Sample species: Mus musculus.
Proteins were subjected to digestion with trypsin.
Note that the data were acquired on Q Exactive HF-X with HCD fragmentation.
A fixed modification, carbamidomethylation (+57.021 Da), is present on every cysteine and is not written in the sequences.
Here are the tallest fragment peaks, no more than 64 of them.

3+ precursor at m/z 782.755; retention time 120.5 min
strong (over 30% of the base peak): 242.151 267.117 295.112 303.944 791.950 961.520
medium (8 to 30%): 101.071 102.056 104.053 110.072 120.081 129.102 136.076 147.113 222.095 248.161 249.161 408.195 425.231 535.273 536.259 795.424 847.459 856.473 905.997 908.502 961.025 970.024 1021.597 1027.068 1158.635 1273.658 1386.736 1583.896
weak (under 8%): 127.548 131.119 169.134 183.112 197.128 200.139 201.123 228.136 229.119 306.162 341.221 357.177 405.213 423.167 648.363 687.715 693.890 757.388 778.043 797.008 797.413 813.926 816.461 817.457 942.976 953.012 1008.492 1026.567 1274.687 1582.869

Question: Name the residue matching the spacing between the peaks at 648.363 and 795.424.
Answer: Difference 147.061, in line with phenylalanine (F) (residue mass 147.068).

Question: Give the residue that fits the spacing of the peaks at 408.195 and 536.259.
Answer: Here the gap is 128.064, a match for glutamine (Q) with its residue mass of 128.059.

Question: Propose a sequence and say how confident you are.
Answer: MYIQVEPVLDHLIFLSAETK
Conf.: 99%

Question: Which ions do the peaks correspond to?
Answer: 101.07 Q immonium, 102.06 E immonium, 104.05 M immonium, 110.07 H immonium, 120.08 F immonium, 129.10 y1-H2O, 136.08 Y immonium, 147.11 y1, 169.13 internal PV-CO, 183.11 internal LS-H2O, 197.13 internal PV, 200.14 internal QV-CO, 201.12 internal LS, 228.14 internal QV, 229.12 internal VE, 242.15 internal IQ, 248.16 y2, 267.12 a2, 295.11 b2, 341.22 internal IQV, 357.18 internal QVE, 405.21 internal YIQ, 408.20 b3, 535.27 y5, 536.26 b4, 648.36 y6, 693.89 y12++, 791.95 y14++, 795.42 y7, 847.46 y15-H2O++, 856.47 y15++, 906.00 y16++, 908.50 y8, 961.03 y17-H2O++, 961.52 y17-NH3++, 970.02 y17++, 1021.60 y9, 1026.57 y18++, 1027.07 y18++ M+1, 1158.64 y10, 1273.66 y11, 1386.74 y12, 1582.87 y14

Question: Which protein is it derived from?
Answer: Interferon-induced helicase C domain-containing protein 1 (Ifih1, Q8R5F7), residues 24 to 43.

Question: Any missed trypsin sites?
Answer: No, none.